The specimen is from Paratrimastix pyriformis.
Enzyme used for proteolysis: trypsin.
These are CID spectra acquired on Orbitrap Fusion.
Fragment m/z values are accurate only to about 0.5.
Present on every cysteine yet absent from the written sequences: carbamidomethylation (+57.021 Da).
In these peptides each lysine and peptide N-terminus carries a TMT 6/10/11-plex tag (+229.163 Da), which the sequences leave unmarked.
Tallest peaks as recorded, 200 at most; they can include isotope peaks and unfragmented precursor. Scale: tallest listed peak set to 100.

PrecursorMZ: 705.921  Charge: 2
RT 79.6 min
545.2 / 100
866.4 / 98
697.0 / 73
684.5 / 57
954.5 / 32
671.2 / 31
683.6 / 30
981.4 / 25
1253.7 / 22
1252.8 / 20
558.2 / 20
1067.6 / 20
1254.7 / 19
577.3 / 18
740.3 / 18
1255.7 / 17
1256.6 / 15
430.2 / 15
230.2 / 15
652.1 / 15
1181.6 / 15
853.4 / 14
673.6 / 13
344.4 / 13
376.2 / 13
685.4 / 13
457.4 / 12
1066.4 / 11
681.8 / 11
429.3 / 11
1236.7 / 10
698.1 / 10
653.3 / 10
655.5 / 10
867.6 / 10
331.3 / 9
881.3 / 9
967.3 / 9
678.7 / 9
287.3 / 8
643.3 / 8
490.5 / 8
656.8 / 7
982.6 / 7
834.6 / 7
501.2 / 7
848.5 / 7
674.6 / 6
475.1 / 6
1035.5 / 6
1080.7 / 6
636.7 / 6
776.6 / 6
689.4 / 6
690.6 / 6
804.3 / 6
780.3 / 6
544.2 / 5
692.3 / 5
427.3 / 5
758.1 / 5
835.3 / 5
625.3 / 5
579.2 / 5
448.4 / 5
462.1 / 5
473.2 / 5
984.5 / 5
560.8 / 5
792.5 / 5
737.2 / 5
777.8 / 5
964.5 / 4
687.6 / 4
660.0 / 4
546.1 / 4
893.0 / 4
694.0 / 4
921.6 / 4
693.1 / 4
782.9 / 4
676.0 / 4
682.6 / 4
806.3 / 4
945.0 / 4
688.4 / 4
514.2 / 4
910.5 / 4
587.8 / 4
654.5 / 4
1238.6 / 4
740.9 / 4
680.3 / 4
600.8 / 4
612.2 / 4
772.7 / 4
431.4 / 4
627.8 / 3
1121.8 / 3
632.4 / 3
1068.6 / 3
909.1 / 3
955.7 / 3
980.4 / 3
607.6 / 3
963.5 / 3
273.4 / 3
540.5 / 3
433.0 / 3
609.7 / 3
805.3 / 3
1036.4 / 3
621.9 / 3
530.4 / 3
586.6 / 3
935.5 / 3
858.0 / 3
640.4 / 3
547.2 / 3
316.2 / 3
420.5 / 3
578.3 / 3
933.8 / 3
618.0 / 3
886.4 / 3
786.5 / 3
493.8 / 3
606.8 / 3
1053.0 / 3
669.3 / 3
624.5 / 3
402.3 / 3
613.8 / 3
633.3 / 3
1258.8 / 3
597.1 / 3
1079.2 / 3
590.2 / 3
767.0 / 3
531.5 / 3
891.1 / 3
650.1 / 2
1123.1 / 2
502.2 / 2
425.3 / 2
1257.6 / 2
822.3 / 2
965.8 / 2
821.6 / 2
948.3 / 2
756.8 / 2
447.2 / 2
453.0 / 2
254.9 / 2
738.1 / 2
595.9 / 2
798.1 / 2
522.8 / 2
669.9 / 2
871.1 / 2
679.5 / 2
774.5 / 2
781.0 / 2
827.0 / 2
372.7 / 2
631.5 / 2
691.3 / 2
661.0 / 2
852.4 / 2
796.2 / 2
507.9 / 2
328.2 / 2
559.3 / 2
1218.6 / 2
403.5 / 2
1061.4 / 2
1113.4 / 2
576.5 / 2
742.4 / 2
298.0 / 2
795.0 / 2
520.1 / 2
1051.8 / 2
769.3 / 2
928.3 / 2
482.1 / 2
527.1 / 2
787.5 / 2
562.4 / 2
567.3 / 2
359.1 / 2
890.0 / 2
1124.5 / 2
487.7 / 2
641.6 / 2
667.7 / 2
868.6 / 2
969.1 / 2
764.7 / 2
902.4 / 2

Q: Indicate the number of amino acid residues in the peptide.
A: Its length is 8 residues.

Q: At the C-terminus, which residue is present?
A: Lysine, written K.

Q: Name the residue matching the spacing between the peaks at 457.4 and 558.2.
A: Subtraction gives 100.8, which matches the residue mass of threonine (T) (101.0).

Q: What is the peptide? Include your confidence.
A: NITLYSNK, 99%

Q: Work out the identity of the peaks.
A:
- y(1)+, 376.2
- y(2)+, 490.5
- y(3)+, 577.3
- y(4)+, 740.3
- y(5)+, 853.4
- y(6)+, 954.5
- y(7)+, 1067.6
- b(1)+, 344.4
- b(2)+, 457.4
- b(3)+, 558.2
- b(4)+, 671.2
- b(7)+, 1035.5
- a(2)+, 429.3
- prec-H2O++, 697.0
- y(3)+ isotope, 578.3
- y(6)+ isotope, 955.7
- b(7)+ isotope, 1036.4
- y(7)+ isotope, 1068.6

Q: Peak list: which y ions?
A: y1, y2, y3, y4, y5, y6 and y7.

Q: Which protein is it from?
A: Hsp70-Hsp90 organizing protein 2 (PAPYR_10873, A0ABQ8U510), residues 478 to 485.

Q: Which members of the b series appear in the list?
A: b1, b2, b3, b4 and b7.